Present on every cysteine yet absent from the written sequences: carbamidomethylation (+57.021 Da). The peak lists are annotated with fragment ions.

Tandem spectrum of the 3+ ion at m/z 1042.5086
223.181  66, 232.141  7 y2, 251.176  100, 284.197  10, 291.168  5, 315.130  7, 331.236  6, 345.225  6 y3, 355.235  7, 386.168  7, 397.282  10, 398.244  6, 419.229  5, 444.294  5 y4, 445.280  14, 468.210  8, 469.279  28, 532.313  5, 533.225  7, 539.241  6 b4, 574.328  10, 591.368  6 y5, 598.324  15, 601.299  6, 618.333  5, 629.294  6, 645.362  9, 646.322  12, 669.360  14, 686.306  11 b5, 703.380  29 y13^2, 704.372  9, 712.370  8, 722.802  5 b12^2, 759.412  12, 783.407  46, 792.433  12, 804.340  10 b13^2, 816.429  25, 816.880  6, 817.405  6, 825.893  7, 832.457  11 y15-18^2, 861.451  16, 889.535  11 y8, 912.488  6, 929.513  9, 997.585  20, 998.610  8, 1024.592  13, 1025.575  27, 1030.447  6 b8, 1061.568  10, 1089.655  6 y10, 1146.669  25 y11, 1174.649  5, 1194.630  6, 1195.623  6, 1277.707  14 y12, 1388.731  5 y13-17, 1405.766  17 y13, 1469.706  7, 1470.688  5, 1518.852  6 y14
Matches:
#1 HCQLFTQDEGNNYIQMGSINALFVLGR - very strong, 99%
Precursor mass error: +5.8 ppm
Matched intensity: 23%
Bond coverage: 14 of 26
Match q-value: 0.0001
Taxon: Bombyx mori
Measured neutral mass: 3124.504 Da

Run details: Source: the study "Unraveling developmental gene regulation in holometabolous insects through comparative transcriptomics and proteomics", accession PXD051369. Species: Bombyx mori. enzyme=trypsin. The instrument was Orbitrap Exploris 480, and the fragmentation method was HCD.